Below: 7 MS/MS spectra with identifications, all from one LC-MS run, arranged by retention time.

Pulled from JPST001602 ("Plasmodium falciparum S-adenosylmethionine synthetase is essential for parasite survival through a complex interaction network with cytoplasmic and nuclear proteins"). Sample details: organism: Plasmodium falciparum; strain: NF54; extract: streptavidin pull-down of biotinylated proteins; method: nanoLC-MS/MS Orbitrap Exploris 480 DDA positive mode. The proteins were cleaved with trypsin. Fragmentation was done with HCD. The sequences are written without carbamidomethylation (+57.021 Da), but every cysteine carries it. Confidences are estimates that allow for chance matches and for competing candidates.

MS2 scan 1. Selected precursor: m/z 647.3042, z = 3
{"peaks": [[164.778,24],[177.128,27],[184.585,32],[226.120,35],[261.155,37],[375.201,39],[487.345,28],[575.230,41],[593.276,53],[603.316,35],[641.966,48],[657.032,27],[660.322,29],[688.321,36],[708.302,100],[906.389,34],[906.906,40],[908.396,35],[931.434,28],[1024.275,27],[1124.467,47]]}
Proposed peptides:
1) KSDEDIKDTTVDSMNNK (0.99)
Calculated mass: 1938.8841 Da; Precursor mass error: +3.5 ppm
Peaks accounted for:
261.155 → y2
375.201 → y3
575.230 → b5
593.276 → y5
660.322 → a6
688.321 → b6
708.302 → y6
906.389 → y16^2
931.434 → b8
1124.467 → y10

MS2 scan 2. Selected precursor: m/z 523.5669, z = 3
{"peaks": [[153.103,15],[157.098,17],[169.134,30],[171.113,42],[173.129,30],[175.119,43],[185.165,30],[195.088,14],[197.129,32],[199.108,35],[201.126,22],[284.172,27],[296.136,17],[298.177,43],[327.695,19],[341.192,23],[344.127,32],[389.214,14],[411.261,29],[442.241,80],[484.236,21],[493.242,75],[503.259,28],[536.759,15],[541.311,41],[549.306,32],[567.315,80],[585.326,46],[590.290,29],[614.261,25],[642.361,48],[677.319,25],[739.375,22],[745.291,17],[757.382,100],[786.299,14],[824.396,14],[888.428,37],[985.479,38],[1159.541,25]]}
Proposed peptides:
1) FDDHVMFSSNVDR (0.90)
Calculated mass: 1567.6725 Da; Precursor mass error: +4.0 ppm
Peaks accounted for:
175.119 → y1
389.214 → y3
503.259 → y4
590.290 → y5
614.261 → b5
677.319 → y6
745.291 → b6
824.396 → y7

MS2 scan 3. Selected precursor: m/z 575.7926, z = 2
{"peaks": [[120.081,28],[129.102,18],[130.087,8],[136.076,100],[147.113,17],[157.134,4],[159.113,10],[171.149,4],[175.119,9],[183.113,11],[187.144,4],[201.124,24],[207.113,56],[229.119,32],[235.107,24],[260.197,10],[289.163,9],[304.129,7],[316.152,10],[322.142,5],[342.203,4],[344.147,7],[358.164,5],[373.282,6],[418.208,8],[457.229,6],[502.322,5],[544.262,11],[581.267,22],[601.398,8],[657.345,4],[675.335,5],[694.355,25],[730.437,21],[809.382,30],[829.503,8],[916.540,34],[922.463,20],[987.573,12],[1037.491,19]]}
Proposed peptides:
1) LDLDLYENR (0.99)
Calculated mass: 1149.5666 Da; Precursor mass error: +3.5 ppm
Peaks accounted for:
136.076 → Y immonium
175.119 → y1
201.124 → a2
229.119 → b2
289.163 → y2
342.203 → b3
344.147 → DLD internal
418.208 → y3
457.229 → b4
581.267 → y4
694.355 → y5
809.382 → y6
922.463 → y7
1037.491 → y8
Apparently also in the isolation window: YASVEVEIIK (2+), giving y1 147.113, b2 235.107, y2 260.197, b3 322.142, y3 373.282, y4 502.322, y6 730.437, y7 829.503, y8 916.540, y9 987.573

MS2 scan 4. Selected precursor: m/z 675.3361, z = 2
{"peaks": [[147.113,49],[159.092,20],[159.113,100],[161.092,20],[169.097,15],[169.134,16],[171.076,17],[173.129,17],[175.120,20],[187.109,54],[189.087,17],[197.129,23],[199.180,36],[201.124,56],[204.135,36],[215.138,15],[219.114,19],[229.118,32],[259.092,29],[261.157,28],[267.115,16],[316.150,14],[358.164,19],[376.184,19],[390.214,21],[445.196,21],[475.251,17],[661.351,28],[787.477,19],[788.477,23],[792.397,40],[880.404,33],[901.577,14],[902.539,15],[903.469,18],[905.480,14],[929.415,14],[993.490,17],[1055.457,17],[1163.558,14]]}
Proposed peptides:
1) SVEEIMSVVDNK (0.99)
Calculated mass: 1348.6544 Da; Precursor mass error: +2.4 ppm
Peaks accounted for:
147.113 → y1
159.113 → a2
169.097 → b2-18
187.109 → b2
201.124 → VE-28 internal
229.118 → VE internal
259.092 → EE internal
261.157 → y2
316.150 → b3
358.164 → VEE internal
376.184 → y3
445.196 → b4
475.251 → y4
661.351 → y6
792.397 → y7
905.480 → y8
1163.558 → y10

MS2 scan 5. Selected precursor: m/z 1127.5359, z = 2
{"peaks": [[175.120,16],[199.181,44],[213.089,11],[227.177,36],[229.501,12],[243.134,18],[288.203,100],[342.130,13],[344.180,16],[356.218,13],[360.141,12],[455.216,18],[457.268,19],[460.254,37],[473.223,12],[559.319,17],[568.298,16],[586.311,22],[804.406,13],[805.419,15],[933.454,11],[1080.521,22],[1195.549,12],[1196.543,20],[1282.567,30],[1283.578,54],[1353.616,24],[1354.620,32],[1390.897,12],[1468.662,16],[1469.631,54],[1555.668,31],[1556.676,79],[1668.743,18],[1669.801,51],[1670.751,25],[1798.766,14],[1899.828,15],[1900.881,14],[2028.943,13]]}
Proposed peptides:
1) IIETELSDASDFENMVGDLR (0.99)
Calculated mass: 2253.0471 Da; Precursor mass error: +4.5 ppm
Peaks accounted for:
175.120 → y1
199.181 → a2
227.177 → b2
243.134 → IE internal
288.203 → y2
342.130 → ETE-18 internal
344.180 → IET internal
356.218 → b3
360.141 → ETE internal
457.268 → b4
460.254 → y4
473.223 → IETE internal
559.319 → y5
568.298 → b5-18
586.311 → b5
804.406 → y7
933.454 → y8
1080.521 → y9
1195.549 → y10
1282.567 → y11
1353.616 → y12
1354.620 → y12 isotope
1468.662 → y13
1555.668 → y14
1668.743 → y15

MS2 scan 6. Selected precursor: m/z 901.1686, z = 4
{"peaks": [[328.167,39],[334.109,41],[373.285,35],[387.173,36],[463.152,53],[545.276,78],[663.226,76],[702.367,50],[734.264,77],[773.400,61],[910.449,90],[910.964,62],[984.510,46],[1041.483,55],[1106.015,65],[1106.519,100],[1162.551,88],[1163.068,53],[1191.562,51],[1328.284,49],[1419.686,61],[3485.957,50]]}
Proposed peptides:
1) ADM[+15.9949]EAEAPTFQALEDFSAELIDSGHHASPEIEK (0.90)
Calculated mass: 3600.6202 Da; Precursor mass error: +7.0 ppm
Peaks accounted for:
334.109 → b3
463.152 → b4
663.226 → b6
702.367 → y6
734.264 → b7
773.400 → y7
910.449 → y8
1041.483 → y19^2
1106.015 → y20^2
1106.519 → y20^2 isotope
1162.551 → y21^2
1191.562 → y11
1419.686 → y13

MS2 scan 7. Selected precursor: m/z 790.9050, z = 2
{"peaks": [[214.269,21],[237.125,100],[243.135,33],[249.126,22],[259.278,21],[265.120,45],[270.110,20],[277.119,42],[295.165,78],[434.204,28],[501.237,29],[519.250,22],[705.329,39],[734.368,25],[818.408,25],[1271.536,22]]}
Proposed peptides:
1) EFLEWINGPVTYL (0.90)
Calculated mass: 1579.7922 Da; Precursor mass error: +2.0 ppm
Peaks accounted for:
237.125 → TY-28 internal
243.135 → LE internal
249.126 → a2
265.120 → TY internal
277.119 → b2
295.165 → y2
501.237 → b4-18
519.250 → b4
705.329 → b5
818.408 → b6